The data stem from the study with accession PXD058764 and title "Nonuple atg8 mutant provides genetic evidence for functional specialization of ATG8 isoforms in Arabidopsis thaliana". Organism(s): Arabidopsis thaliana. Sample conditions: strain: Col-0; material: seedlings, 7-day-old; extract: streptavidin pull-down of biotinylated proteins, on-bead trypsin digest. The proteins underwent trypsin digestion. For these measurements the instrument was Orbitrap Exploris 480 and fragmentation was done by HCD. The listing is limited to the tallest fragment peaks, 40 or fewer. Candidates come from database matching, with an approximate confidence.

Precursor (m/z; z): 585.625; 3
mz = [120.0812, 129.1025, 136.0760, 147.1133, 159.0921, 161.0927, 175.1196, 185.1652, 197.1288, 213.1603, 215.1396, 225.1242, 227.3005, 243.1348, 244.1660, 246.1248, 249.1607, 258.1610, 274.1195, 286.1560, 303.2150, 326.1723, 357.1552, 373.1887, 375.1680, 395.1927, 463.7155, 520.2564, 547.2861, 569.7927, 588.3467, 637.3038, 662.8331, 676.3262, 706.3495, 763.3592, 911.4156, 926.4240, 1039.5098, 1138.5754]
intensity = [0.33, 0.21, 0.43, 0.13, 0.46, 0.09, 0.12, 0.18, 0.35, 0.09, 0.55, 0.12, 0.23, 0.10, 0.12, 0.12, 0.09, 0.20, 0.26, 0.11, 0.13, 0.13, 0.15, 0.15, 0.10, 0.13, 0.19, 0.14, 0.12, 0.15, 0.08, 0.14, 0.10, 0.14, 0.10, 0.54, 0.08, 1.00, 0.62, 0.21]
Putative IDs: {"ELTSWVIYSEEDRK": "firm, 99%"}
Calculated monoisotopic mass: 1753.8523 Da
Share of listed intensity explained: 80%
Cleavages seen: 11 of 13
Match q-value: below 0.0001
Measured neutral mass: 1753.853 Da
Stretches of unproven order: E1-L2, E11-D12
Peak labels: 926.4240 y7+, 1039.5098 y8+, 215.1396 a2+, 763.3592 y6+, 159.0921 W immonium, 136.0760 Y immonium, 274.1195 int SW, 1138.5754 y9+, 129.1025 y1-H2O+, 258.1610 int WV-CO, 463.7155 y7++, 185.1652 int VI-CO, 357.1552 int TSW-H2O, 569.7927 y9++, 373.1887 int SWV, 520.2564 y8++, 676.3262 y5+, 326.1723 b3-H2O+, 147.1133 y1+, 303.2150 y2+, 225.1242 b2-H2O+, 547.2861 y4+, 246.1248 int SW-CO, 286.1560 int WV, 243.1348 b2+, 375.1680 int TSW, 662.8331 y10++, 706.3495 y11++, 213.1603 int VI